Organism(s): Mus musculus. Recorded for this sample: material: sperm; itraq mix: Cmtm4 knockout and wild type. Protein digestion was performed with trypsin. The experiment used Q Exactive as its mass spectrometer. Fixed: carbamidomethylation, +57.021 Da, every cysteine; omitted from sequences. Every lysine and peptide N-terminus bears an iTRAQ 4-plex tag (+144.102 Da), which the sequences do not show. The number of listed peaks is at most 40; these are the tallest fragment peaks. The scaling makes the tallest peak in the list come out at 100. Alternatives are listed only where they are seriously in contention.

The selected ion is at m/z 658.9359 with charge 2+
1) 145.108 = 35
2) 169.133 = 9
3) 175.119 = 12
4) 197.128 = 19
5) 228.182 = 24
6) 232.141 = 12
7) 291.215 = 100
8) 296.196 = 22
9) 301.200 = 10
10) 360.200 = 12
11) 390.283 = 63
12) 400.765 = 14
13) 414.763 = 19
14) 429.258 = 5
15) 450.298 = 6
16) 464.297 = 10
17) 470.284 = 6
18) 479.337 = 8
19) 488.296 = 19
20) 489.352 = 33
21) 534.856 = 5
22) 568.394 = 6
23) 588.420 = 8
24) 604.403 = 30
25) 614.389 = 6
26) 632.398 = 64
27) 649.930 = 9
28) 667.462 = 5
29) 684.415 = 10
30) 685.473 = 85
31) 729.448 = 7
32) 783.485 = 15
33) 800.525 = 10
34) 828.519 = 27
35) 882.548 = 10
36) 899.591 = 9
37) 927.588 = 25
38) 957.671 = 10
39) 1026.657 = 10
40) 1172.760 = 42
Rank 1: SQKPVVVK
Probability: 0.99
Competing matches: none close
Mods: only the fixed ones | Precursor mass error: +1.5 ppm | Intensity explained: 78% | Backbone bonds with an ion: 7 of 7 | Protein: Large ribosomal subunit protein eL28 (Rpl28, P41105) | Residues: 120-127 | Measured neutral mass: 1315.857 Da
Peak assignments: {"y_1": 291.215, "y_5": 685.473, "b_3": 632.398, "y_2": 390.283, "intact tag": 145.108, "y_3": 489.352, "a_3": 604.403, "b_5": 828.519, "b_6": 927.588, "int. PVV": 296.196, "int. PV": 197.128, "b_5²⁺": 414.763, "b_2": 360.200, "b_1": 232.141, "a_5": 800.525, "b_7": 1026.657, "b_6²⁺": 464.297, "y_6": 957.671, "a_6": 899.591, "int. PV-CO": 169.133, "precursor-H2O²⁺": 649.930, "y_4": 588.420, "y_6²⁺": 479.337, "b_4": 729.448, "int. KPVV": 568.394, "b_3-H2O": 614.389, "y_7-NH3²⁺": 534.856}